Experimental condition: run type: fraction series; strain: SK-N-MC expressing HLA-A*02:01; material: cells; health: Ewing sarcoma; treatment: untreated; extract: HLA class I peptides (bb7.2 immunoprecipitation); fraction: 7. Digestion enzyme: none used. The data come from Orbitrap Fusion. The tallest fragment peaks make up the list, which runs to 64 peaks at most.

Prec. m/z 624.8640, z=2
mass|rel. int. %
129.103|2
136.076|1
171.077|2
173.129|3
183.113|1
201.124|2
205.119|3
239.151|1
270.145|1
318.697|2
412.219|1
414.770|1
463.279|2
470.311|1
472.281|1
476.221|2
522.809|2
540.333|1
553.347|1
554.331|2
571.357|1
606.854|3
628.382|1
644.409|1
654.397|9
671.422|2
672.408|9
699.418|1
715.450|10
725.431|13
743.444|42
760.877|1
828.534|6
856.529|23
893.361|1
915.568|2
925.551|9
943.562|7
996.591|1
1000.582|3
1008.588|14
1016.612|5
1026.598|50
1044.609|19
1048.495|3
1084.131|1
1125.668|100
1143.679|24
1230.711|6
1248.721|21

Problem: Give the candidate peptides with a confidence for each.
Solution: RVLTTTALSTVS
Assignment confidence: firm

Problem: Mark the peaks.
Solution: 173.129: int. LS-CO, 183.113: int. LS-H2O, 201.124: int. LS, 205.119: y2, 239.151: b2-NH3, 463.279: b9-H2O++, 470.311: b4, 472.281: b9++, 522.809: b10++, 553.347: b5-H2O, 554.331: b5-NH3, 571.357: b5, 644.409: a6, 654.397: b6-H2O, 672.408: b6, 715.450: a7, 725.431: b7-H2O, 743.444: b7, 828.534: a8, 856.529: b8, 915.568: a9, 925.551: b9-H2O, 943.562: b9, 1016.612: a10, 1026.598: b10-H2O, 1044.609: b10, 1125.668: b11-H2O, 1143.679: b11, 1248.721: precursor

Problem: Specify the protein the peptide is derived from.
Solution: CLIP-associating protein 2 (CLASP2, O75122), residues 466 to 477.